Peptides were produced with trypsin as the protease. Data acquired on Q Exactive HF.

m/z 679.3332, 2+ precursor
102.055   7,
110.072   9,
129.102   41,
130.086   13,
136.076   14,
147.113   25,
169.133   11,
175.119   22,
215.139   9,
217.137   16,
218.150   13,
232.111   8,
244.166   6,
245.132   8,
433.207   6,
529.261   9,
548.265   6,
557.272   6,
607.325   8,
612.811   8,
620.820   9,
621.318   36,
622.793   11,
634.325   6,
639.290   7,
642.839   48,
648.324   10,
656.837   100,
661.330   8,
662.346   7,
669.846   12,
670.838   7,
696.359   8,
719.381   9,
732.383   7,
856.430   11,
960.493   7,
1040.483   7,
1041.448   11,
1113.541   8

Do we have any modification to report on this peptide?
Yes, the peptide bears carbamidomethylation on C6.

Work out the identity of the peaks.
y1 +K (147.113), y2 +A (218.150), y6 (719.381), y7 +H (856.430), y9 +EQ (1113.541), y9++ (557.272), y10++ +M (622.793), b2 +LM (245.132), b5 +EQH (639.290), b8 +C[Carbamidomethyl]LE (1041.448), y1-H2O (129.102), y1-NH3 (130.086), y9-H2O++ (548.265), a2 (217.137), imm(E) (102.055), imm(H) (110.072)

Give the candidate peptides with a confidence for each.
LMEQHC[Carbamidomethyl]LEVAK (99%)

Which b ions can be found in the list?
b2, b5 and b8.

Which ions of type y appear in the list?
y1, y2, y6, y7, y9 and y10.

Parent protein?
Ebony (100679908, A0A7M7GEG5), residues 779 to 789.

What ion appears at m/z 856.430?
The peak at m/z 856.430 is assigned to y7, which represents the last 7 residues (HCLEVAK), charge 1+.